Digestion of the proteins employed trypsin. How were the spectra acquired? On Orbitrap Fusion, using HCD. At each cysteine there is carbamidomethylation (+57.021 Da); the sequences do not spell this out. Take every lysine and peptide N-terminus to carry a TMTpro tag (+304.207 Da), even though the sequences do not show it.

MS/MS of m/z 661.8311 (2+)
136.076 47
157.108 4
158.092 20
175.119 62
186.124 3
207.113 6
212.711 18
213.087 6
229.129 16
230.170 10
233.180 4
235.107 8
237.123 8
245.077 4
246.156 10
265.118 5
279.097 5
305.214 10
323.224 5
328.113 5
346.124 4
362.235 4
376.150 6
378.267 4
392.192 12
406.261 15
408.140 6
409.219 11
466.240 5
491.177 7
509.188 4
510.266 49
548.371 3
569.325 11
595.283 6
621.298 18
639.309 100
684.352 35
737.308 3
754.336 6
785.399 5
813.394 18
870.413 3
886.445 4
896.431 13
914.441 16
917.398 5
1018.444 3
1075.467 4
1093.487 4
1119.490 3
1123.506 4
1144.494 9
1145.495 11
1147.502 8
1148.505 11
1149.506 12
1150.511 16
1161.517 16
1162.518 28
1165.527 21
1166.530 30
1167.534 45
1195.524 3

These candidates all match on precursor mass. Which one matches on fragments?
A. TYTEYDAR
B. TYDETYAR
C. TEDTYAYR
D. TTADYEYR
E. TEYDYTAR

Answer: B, TYDETYAR. Matched b and y ions stand at 6 for A, 12 for B, 5 for C, 3 for D and 6 for E.

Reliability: 0.99
Explained peaks: 175.119 = y1 +R, 246.156 = y2 +A, 409.219 = y3 +Y, 510.266 = y4 +T, 639.309 = y5 +E, 754.336 = y6 +D, 917.398 = y7 +Y, 406.261 = b1 +T, 569.325 = b2 +Y, 684.352 = b3 +D, 813.394 = b4 +E, 914.441 = b5 +T, 157.108 = y1-H2O, 158.092 = y1-NH3, 229.129 = y2-NH3, 392.192 = y3-NH3, 621.298 = y5-H2O, 737.308 = y6-NH3, 896.431 = b5-H2O, 378.267 = a1, 785.399 = a4, 886.445 = a5, 207.113 = int(YA-CO), 235.107 = int(YA), 237.123 = int(TY-CO), 245.077 = int(DE), 265.118 = int(TY), 279.097 = int(YD), 328.113 = int(DET-H2O), 346.124 = int(DET), 408.140 = int(YDE), 509.188 = int(YDET), 136.076 = Imm-Y, 305.214 = intact tag